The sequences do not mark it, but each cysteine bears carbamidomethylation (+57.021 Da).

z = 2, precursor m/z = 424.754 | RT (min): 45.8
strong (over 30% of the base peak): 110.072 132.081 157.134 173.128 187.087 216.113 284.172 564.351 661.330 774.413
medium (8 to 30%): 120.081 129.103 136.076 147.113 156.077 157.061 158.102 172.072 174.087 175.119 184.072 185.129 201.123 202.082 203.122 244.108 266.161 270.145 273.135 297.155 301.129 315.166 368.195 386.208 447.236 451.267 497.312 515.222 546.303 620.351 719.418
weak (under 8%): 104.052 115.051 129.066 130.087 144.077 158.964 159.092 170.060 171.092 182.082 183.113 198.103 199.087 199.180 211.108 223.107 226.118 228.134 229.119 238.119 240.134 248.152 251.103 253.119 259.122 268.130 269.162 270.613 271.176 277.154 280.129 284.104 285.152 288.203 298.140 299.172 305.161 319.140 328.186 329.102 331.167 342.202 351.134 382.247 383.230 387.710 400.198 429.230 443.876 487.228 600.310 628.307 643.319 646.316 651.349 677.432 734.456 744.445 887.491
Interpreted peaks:
175.12	y1
288.20	y2
451.27	y3
564.35	y4
677.43	y5
734.46	y6
172.07	b2
285.15	b3
271.18	y2-NH3
268.13	b3-NH3
144.08	a2
136.08	imm. Y
Peptide call: NGILYLR, 90%
Chemical formula: C39H65N11O10 | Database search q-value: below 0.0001 | Precursor neutral mass: 847.493 Da | Stretches of unproven order: none

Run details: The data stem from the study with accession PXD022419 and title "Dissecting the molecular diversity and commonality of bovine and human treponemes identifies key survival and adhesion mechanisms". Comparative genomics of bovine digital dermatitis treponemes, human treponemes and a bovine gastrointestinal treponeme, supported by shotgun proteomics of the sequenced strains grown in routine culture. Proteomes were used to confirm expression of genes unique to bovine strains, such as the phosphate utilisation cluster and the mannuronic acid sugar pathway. Protease: trypsin. The mass spectrometer was Q Exactive.